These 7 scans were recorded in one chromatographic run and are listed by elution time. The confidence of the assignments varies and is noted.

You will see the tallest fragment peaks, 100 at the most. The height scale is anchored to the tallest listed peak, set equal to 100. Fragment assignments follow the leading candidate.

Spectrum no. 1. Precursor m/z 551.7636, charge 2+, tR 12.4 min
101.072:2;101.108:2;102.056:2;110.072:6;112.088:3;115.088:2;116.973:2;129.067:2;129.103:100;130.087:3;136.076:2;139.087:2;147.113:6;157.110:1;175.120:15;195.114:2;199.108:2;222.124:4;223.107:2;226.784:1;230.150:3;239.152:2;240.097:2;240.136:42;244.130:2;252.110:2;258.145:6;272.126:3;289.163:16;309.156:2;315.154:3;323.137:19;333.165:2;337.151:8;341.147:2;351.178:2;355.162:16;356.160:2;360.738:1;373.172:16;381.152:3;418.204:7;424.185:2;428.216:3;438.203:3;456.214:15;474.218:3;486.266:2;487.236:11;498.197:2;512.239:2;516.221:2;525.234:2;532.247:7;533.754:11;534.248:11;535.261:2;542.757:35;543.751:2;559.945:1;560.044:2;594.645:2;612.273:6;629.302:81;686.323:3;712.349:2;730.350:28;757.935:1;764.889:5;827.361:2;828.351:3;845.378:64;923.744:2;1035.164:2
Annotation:
629.30,y5+
845.38,y7+
240.14,b2-H2O+
542.76,prec-H2O++
730.35,y6+
323.14,int PNE-H2O
289.16,y2+
373.17,b3+
355.16,b3-H2O+
175.12,y1+
456.21,b4-H2O+
487.24,y8++
418.20,y3+
532.25,y4+
612.27,y5-NH3+
258.15,b2+
230.15,a2+
112.09,Imm-R-NH3
315.15,y5++
828.35,y7-NH3+
474.22,b4+
827.36,y7-H2O+
102.06,a1+
244.13,int KD
341.15,int PNE
199.11,int TP
101.11,Imm-K
157.11,y1-H2O+
Putative IDs:
#1 EKDTPNENR [99%]
Calculated monoisotopic mass: 1101.5051 Da
Bond coverage: 8 of 8

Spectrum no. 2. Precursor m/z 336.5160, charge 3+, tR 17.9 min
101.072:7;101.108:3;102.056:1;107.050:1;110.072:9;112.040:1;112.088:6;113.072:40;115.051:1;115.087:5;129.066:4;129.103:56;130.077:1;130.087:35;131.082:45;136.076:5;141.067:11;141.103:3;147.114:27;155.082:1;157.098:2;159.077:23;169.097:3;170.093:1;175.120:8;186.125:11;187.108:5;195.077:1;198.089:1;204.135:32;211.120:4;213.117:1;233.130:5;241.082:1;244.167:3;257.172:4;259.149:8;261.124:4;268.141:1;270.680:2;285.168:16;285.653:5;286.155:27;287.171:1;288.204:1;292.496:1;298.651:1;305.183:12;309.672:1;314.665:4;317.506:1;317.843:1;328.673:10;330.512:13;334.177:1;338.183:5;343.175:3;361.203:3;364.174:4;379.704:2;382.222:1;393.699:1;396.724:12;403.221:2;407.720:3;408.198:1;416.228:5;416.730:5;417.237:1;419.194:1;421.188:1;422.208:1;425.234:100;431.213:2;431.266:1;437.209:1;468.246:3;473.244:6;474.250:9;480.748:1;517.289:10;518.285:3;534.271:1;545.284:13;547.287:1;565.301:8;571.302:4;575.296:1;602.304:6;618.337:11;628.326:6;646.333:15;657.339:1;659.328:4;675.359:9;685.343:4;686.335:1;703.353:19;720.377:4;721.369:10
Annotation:
425.23,y8++
129.10,y1-H2O+
131.08,a2+
130.09,y1-NH3+
204.14,y2+
147.11,y1+
159.08,b2+
703.35,b7+
285.17,int GAR
330.51,prec-H2O+++
396.72,y7++
305.18,y3+
141.07,b2-H2O+
186.13,y2-H2O+
675.36,a7+
565.30,y5+
101.07,int GA-CO
112.09,Imm-R-NH3
136.08,Imm-Y
233.13,int PY-CO
187.11,y2-NH3+
416.23,y8-H2O++
261.12,int PY
129.07,int GA
685.34,b7-H2O+
343.18,b7-H2O++
361.20,y6++
101.11,Imm-K
468.25,y4+
431.21,b9++
393.70,b8-H2O++
686.34,b7-NH3+
547.29,y5-H2O+
213.12,b5-H2O++
198.09,b3-H2O+
287.17,y3-H2O+
422.21,b9-H2O++
382.22,int GARP
419.19,int PYTG
317.51,y9+++
Putative IDs:
#1 GTGARPYTGK [99%]
Calculated monoisotopic mass: 1006.5196 Da
Bond coverage: 9 of 9

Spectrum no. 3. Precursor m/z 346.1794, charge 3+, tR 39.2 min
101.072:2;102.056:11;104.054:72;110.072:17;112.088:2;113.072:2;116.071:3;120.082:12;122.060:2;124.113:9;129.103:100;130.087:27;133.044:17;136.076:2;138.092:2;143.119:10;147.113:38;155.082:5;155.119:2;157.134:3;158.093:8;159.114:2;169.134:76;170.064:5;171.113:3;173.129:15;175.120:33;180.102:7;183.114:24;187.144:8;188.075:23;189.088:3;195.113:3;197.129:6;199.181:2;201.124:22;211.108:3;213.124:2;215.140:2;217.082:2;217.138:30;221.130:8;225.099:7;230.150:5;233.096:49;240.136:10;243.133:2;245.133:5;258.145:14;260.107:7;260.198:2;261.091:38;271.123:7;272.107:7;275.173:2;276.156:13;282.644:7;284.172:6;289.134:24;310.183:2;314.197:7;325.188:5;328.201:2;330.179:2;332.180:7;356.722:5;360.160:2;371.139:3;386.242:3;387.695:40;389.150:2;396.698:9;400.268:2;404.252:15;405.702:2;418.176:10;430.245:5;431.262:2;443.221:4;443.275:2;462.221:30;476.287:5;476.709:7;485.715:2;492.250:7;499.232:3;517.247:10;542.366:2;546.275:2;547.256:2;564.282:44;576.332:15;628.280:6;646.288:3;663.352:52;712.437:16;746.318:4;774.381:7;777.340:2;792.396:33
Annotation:
129.10,y1-H2O+
104.05,Imm-M
663.35,y5+
564.28,y4+
387.70,y6-H2O++
147.11,y1+
792.40,y6+
217.14,a2+
462.22,y7++
130.09,y1-NH3+
133.04,Imm-C(cam)
404.25,y3+
258.15,y2-H2O+
276.16,y2+
102.06,Imm-E
517.25,int EVC(cam)K
418.18,int C(cam)KE
396.70,y6++
282.64,y4++
774.38,y6-H2O+
332.18,y5++
245.13,b2+
371.14,int EVC(cam)-H2O
386.24,y3-H2O+
360.16,int MEV
546.28,y4-H2O+
547.26,y4-NH3+
389.15,int EVC(cam)
Putative IDs:
#1 LMEVC(cam)KEK [99%]
Calculated monoisotopic mass: 1035.5093 Da
Bond coverage: 7 of 7

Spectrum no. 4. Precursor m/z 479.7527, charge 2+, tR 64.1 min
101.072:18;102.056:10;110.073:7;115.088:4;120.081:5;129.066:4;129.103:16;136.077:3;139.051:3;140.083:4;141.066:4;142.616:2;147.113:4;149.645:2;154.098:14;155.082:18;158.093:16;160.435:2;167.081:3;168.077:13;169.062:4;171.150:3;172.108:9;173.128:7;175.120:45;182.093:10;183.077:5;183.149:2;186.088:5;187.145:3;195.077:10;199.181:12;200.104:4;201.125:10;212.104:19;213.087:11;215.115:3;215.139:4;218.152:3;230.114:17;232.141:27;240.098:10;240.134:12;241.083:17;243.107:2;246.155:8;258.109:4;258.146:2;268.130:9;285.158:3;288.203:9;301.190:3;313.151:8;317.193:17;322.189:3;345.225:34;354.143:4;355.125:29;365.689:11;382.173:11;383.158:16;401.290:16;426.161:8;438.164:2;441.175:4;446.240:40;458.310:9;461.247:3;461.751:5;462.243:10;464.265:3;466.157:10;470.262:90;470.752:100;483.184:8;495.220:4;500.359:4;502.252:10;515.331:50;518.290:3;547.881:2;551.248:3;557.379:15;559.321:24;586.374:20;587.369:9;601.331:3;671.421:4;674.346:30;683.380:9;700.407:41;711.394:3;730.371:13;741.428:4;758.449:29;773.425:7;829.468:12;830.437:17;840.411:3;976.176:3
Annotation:
470.75,prec-NH3++
515.33,y5+
175.12,y1+
700.41,y7+
345.23,y3+
355.13,b3-NH3+
232.14,y2+
586.37,y6+
101.07,a1+
241.08,b2-NH3+
230.11,a2+
158.09,y1-NH3+
102.06,Imm-E
240.10,b2-H2O+
683.38,y7-NH3+
458.31,y4+
483.18,b5-NH3+
426.16,b4-NH3+
186.09,int NA
258.11,b2+
354.14,b3-H2O+
129.07,int AG
215.12,y2-NH3+
243.11,int NAG
Putative IDs:
#1 QENAGLLGR as its M+1 isotope [70%]
#2 QEN(deam)AGLLGR [15%]
#3 Q(deam)ENAGLLGR [5%]
Probable co-eluting peptide: QASNGVLIR [z=2] - b2+ 200.10, y2+ 288.20, y3+ 401.29, y4+ 500.36, y5+ 557.38, y6+ 671.42, y7+ 758.45

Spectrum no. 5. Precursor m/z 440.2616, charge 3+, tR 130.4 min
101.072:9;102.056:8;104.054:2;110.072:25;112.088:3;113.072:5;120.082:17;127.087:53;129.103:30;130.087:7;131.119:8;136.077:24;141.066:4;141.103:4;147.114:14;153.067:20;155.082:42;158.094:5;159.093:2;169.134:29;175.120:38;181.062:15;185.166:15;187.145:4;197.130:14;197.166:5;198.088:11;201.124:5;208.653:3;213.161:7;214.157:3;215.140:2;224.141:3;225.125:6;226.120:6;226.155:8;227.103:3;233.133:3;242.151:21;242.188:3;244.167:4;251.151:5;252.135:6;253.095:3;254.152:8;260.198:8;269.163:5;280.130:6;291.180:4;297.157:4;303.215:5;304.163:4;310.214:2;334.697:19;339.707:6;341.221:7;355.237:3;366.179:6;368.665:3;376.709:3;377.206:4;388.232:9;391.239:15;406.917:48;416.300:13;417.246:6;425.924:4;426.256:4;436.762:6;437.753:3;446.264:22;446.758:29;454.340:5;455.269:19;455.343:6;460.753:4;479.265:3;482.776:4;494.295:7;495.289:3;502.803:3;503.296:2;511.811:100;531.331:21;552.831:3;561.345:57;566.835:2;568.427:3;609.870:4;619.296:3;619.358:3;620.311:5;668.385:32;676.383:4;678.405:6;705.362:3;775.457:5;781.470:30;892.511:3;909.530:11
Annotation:
511.81,y8++
561.35,y9++
406.92,y10+++
175.12,y1+
668.39,y5+
781.47,y6+
169.13,int PV-CO
446.76,y7-NH3++
110.07,Imm-H
446.26,y7-H2O++
531.33,y4+
242.15,int LQ
334.70,y5++
455.27,y7++
185.17,int VL-CO
391.24,y6++
197.13,int PV
416.30,y3+
198.09,b2+
909.53,y7+
101.07,Imm-Q
341.22,int VLQ
213.16,int VL
366.18,int LHD
251.15,int LH
269.16,a3+
303.22,y2+
158.09,y1-NH3+
297.16,b3+
609.87,y10++
253.10,int HD
214.16,int LQ-CO
892.51,y7-NH3+
208.65,y3++
242.19,int LK
112.09,Imm-R-NH3
502.80,y8-H2O++
479.27,int LHDL
355.24,int LQL
552.83,y9-NH3++
503.30,y8-NH3++
310.21,int PVL
Putative IDs:
#1 (carb)-GPVLQLHDLKR [99%]
Calculated monoisotopic mass: 1317.7517 Da
Bond coverage: 10 of 10

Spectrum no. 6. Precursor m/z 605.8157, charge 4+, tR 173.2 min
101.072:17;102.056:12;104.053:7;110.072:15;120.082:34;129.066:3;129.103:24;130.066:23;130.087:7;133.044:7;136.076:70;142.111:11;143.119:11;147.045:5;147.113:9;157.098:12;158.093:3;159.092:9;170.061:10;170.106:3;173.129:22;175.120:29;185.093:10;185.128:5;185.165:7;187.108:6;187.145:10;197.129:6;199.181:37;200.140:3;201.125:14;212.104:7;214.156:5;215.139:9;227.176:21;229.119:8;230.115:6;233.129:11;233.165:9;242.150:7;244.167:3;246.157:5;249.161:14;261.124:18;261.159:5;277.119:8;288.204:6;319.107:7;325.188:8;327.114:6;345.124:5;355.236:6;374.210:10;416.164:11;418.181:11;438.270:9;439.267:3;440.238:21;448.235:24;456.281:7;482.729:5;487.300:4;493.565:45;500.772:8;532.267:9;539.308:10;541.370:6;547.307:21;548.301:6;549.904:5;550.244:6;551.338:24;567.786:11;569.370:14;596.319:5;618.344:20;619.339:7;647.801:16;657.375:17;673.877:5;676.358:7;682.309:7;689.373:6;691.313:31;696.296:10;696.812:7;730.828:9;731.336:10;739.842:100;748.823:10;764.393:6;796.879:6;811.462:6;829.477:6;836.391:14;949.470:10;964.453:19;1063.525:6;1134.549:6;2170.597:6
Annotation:
739.84,y13++
136.08,Imm-Y
493.57,y13+++
199.18,a2+
691.31,y12++
175.12,y1+
129.10,int VG-CO
440.24,y4+
227.18,b2+
964.45,y8+
261.12,int PY
101.07,Imm-Q
647.80,y11++
110.07,Imm-H
836.39,y7+
569.37,b5+
157.10,int VG
233.13,int PY-CO
567.79,y10++
416.16,int PSC(cam)A
374.21,int LPY
539.31,y5+
731.34,y13-NH3++
185.09,int PS
187.15,int TL-CO
730.83,y13-H2O++
215.14,int TL
438.27,b4-H2O+
532.27,y9++
133.04,Imm-C(cam)
456.28,b4+
212.10,int QT-H2O
242.15,int LQ
676.36,y6+
682.31,y12-H2O++
319.11,int SC(cam)A
1134.55,y10+
829.48,b7+
1063.53,y9+
197.13,int TL-H2O
811.46,b7-H2O+
541.37,a5+
230.12,int QT
327.11,int PSC(cam)-H2O
355.24,b3+
482.73,y8++
246.16,y2+
214.16,int LQ-CO
345.12,int PSC(cam)
158.09,y1-NH3+
Putative IDs:
#1 LLQTLPYLPSC(cam)AVQC(cam)HVGHAR [99%]
Calculated monoisotopic mass: 2419.2253 Da
Bond coverage: 17 of 20

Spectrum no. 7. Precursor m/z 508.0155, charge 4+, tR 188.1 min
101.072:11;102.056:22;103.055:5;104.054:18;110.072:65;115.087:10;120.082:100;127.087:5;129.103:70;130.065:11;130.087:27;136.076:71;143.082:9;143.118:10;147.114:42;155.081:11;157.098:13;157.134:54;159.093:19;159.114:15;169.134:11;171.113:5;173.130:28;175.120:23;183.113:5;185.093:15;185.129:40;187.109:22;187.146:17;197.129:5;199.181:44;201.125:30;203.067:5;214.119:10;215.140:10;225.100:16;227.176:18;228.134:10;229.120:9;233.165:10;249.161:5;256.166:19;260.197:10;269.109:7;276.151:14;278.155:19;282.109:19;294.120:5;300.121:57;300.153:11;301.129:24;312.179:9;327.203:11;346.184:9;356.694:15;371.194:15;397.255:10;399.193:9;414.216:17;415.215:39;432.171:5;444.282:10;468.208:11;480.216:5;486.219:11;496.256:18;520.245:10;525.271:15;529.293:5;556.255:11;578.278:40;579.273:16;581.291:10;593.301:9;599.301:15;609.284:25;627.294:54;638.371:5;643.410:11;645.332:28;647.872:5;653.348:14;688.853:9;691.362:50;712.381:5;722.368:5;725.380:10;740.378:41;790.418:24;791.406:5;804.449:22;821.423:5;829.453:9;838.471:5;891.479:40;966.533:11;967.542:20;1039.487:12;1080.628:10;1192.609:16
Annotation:
136.08,Imm-Y
129.10,y1-H2O+
110.07,Imm-H
300.12,int PSD
627.29,b6+
157.13,a2+
691.36,y5+
147.11,y1+
740.38,b7+
185.13,b2+
891.48,y7+
578.28,y4+
415.22,y3+
645.33,y11++
130.09,y1-NH3+
609.28,b6-H2O+
804.45,y6+
282.11,int PSD-H2O
278.16,y2+
104.05,Imm-M
496.26,b5+
414.22,int LYH
1192.61,y10+
599.30,a6+
1039.49,b10+
486.22,int PSDVS
520.25,b10++
346.18,y5++
432.17,int YHM
712.38,a7+
722.37,b7-H2O+
Putative IDs:
#1 LASHSMLPSDVSILYHMK [99%]
Calculated monoisotopic mass: 2028.0173 Da
Bond coverage: 13 of 17

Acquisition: Species: Homo sapiens. Conditions of this sample: material: cell line; strain: TYKNU. Protein digestion was performed with trypsin. Fragmented using HCD.